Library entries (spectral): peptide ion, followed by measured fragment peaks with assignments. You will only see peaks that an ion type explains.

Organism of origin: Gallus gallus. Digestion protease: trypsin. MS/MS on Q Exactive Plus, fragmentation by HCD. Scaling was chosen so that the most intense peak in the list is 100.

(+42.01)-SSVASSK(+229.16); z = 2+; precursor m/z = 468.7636
159.112=23 internal-SV-CO
171.112=3 internal-VA
187.108=9 internal-SV
199.071=35 b2-H2O
217.082=12 b2
230.170=26 cleaved tag
288.154=16 a3
298.139=45 b3-H2O
316.150=40 b3
376.275=32 y1
387.186=7 b4
445.297=4 y2-H2O
463.306=44 y2
532.326=4 y3-H2O
550.339=99 y3
603.366=14 y4-H2O
621.376=100 y4
720.443=2 y5
Estimated confidence: confident

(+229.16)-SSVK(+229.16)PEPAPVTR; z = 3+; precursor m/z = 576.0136
175.119=61 y1
230.170=63 cleaved tag
259.140=9 y2-NH3
404.233=10 b2
430.783=68 b4++
455.263=14 y4-NH3
472.289=8 y4
503.304=9 b3
543.831=100 b6++
570.010=9 parent-H2O+++
592.356=10 b7++
627.876=79 b8++
640.375=66 y6
661.901=12 y10++
705.429=14 y11++
725.938=17 b10++
866.468=48 y8
Estimated confidence: confident